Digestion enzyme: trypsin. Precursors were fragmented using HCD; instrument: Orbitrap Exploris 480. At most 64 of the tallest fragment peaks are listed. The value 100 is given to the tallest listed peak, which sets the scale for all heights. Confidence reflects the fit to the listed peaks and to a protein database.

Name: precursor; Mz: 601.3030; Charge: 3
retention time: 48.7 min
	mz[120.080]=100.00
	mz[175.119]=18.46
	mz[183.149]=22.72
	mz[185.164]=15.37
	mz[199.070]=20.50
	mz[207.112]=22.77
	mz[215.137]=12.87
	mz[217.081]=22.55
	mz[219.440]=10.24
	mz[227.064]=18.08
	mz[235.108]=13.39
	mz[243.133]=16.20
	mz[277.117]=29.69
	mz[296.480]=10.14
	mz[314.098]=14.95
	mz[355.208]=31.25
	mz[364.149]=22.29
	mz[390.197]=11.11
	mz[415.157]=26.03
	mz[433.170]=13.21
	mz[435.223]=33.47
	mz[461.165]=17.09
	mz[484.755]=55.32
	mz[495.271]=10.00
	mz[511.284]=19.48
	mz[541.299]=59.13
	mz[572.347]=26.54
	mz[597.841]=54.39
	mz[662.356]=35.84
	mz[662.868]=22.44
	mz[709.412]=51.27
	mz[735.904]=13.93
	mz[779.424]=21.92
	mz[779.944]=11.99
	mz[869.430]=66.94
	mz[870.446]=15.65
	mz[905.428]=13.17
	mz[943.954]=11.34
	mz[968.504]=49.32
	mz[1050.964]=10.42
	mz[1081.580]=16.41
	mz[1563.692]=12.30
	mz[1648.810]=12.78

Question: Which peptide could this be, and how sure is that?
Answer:
1. EDSFELIVC[+57.0215]HANVIR, probability 0.99

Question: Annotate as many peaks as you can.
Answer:
Imm-F 120.080
y1 175.119
SF-CO internal 207.112
EL-CO internal 215.137
a2 217.081
b2-H2O 227.064
SF internal 235.108
EL internal 243.133
FE internal 277.117
b3-H2O 314.098
y6²⁺ 355.208
SFE internal 364.149
y7²⁺ 435.223
b4-H2O 461.165
y8²⁺ 484.755
y9²⁺ 541.299
y5 572.347
y10²⁺ 597.841
y11²⁺ 662.356
y6 709.412
y12²⁺ 735.904
y13²⁺ 779.424
y7 869.430
y8 968.504
y9 1081.580

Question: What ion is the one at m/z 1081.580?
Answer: The annotation at m/z 1081.580 is y9, which stands for the last 9 residues (IVCHANVIR), charge 1+.

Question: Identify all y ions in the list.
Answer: y1, y5, y6, y7, y8, y9, y10, y11, y12 and y13.

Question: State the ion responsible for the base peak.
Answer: That's Imm-F at m/z 120.080, in other words the immonium ion of phenylalanine.